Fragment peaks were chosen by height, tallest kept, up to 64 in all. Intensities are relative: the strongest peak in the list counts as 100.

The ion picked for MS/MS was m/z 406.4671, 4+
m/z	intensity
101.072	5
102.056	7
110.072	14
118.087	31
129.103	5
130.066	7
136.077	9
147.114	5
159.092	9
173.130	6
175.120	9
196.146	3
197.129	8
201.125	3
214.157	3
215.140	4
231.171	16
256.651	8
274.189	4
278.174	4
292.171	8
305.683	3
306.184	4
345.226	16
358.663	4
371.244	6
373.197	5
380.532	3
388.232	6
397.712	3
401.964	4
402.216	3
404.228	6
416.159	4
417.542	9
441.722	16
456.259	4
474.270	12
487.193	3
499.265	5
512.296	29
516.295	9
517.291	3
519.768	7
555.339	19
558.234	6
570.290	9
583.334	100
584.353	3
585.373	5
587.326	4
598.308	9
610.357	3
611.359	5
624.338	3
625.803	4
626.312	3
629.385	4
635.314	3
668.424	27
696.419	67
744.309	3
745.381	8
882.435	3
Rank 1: QLLETGVHFGHQTR - 99%
Theoretical neutral mass: 1621.8325 Da
Precursor mass error: +4.2 ppm
Matched intensity: 19%
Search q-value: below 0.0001
From protein: Small ribosomal subunit protein uS2 (rpsB, A0A4P6HGZ6)
Residues: 8-21
Measured neutral mass: 1621.839 Da
Annotation:
175.120 → y1 +R
404.228 → y3 +QT
598.308 → y5 +GH
745.381 → y6 +F
373.197 → y6^2+
882.435 → y7 +H
441.722 → y7^2+
519.768 → y9^2+ +GV
570.290 → y10^2+ +T
380.532 → y10^3+
625.803 → y11-H2O^2+
624.338 → b6-H2O
101.072 → a1
214.157 → a2
401.964 → p-H2O^4+
402.216 → p-NH3^4+
102.056 → Imm-E
110.072 → Imm-H
Probable second peptide in the scan: YDHAAWEAVR/3 at m/z 406.53, with y2 274.189, y3 345.226, b3 416.159, y4 474.270, b4 487.193, b5 558.234, b6 744.309

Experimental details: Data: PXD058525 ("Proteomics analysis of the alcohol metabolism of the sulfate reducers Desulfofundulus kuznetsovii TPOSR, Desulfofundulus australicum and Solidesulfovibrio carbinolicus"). Sample conditions: material: cells; genotype: wild type; treatment: electron donor: ethanol; dose: 20 mM; medium: sulfate basal medium with cobalt and vitamin B12; time: mid-exponential phase. Proteolysis: trypsin. Acquisition details: instrument Orbitrap Exploris 480, fragmentation HCD.